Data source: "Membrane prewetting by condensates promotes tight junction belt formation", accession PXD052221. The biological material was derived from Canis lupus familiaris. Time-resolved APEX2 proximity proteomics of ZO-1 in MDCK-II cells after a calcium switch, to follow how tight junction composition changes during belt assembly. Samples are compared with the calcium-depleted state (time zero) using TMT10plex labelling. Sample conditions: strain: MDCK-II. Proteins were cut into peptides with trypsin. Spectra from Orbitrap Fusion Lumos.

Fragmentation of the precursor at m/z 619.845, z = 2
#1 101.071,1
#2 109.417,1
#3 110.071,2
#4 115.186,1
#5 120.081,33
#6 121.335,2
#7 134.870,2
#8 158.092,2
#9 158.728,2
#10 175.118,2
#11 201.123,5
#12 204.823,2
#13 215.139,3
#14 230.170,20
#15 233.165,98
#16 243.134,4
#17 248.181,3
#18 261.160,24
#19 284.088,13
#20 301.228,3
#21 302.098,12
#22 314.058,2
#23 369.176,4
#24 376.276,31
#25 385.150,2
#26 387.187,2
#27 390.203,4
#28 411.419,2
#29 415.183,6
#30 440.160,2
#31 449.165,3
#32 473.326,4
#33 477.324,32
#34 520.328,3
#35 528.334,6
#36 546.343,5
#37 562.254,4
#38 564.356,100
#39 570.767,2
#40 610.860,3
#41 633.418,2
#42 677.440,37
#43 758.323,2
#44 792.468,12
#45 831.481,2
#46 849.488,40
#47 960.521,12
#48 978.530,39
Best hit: FIEGDISTK(+229.16)
Match confidence: 99%
Mods: a TMT 6/10/11-plex tag on K9
Elemental formula: C53[13C]4H92N11[15N]O18
Explained intensity: 90%
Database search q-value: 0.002
Neutral mass: 1237.675 Da
Labelled peaks: F immonium (120.081), internal IS (201.123), internal IE-CO (215.139), whole tag (230.170), a(2) (233.165), internal IE (243.134), b(2) (261.160), internal EGD-H2O (284.088), internal EGD (302.098), y(1) (376.276), b(3) (390.203), internal IEGD (415.183), y(2) (477.324), y(3)-H2O (546.343), b(5) (562.254), y(3) (564.356), y(4) (677.440), y(5) (792.468), y(6)-H2O (831.481), y(6) (849.488), y(7)-H2O (960.521), y(7) (978.530)